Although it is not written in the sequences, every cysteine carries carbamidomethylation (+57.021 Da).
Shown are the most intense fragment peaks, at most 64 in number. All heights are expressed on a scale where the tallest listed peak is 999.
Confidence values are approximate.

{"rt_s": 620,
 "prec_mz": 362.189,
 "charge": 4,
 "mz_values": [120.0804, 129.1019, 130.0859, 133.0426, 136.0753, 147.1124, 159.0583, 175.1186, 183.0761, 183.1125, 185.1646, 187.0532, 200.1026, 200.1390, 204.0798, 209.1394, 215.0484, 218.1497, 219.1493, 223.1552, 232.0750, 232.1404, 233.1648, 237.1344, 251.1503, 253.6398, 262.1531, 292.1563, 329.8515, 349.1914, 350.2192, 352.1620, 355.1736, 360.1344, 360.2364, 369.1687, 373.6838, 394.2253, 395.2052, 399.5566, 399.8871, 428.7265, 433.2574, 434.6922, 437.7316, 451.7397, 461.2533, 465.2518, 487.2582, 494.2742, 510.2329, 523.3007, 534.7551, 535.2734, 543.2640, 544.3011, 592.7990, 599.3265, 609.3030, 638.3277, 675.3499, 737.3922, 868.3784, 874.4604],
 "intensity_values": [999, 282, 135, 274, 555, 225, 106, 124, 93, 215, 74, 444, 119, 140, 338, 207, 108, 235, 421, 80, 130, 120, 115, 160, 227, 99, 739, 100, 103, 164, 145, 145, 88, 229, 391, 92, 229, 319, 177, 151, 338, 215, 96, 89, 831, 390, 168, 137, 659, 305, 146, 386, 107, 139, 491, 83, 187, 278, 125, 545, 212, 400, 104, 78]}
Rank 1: CAQVLHVDYGRK, probability 0.99
Mods: only the fixed ones
Elemental formula: C62H100N20O18S
Cleavages seen: 9 of 11
Source protein: Tudor domain-containing protein 6 (Tdrd6, P61407)
Position in protein: 339-350
Species: Mus musculus
Measured neutral mass: 1444.727 Da
Residues whose order the peaks leave open: C1-A2, G10-R11
Identified fragments:
147.11  y1
360.24  y3
523.30  y4
262.15  y4(2+)
638.33  y5
737.39  y6
874.46  y7
437.73  y7(2+)
292.16  y7(3+)
494.27  y8(2+)
329.85  y8(3+)
232.08  b2
360.13  b3
355.17  b6(2+)
129.10  y1-H2O
130.09  y1-NH3
253.64  y4-NH3(2+)
428.73  y7-H2O(2+)
599.33  y10-NH3(2+)
534.76  b9-H2O(2+)
133.04  a1
204.08  a2
200.10  int AQ
209.14  int HV-CO
223.16  int LH-CO
237.13  int HV
251.15  int LH
350.22  int VLH
352.16  int HVD
136.08  immonium Y

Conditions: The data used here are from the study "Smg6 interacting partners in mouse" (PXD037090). Sample source (organism): Mus musculus. Experimental condition: material: chromatoid body from testis; genotype: Smg6 germ-cell conditional knockout (Ngn3-Cre); extract: DDX4 immunoprecipitation (chromatoid body isolation). Protease for the digest: trypsin. Instrument: LTQ Orbitrap Elite (fragmentation by HCD).